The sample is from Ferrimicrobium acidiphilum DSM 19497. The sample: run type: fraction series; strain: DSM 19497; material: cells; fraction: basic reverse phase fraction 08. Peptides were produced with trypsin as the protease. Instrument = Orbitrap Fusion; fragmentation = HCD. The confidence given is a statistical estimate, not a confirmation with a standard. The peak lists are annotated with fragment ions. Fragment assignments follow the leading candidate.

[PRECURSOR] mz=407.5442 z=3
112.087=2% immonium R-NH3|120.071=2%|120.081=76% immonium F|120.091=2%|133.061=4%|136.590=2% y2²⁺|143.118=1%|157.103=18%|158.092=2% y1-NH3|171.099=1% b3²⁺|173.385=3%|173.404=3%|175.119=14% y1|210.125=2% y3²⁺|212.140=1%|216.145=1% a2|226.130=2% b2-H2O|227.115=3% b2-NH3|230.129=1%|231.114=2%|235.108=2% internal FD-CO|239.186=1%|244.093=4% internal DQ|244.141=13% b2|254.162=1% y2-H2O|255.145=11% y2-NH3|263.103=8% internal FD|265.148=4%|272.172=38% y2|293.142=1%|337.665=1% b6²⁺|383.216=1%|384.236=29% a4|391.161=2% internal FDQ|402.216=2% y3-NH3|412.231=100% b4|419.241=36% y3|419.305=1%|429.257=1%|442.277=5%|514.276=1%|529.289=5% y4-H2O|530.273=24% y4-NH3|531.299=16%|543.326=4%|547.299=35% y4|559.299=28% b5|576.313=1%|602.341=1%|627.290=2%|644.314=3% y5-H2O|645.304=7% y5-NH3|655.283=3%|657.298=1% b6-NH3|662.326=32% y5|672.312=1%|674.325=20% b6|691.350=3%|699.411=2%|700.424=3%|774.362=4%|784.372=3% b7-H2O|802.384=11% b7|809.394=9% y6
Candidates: {"RSPAFDQFPR": 0.99}
PTMs: none
Share of listed intensity explained: 84%
Source protein: 1,4-dihydroxy-2-naphthoyl-CoA synthase (menB1, A0A0D8FU93)
Taxon: Ferrimicrobium acidiphilum
Neutral mass: 1219.611 Da
Order not fixed by the main ion series: R1-S2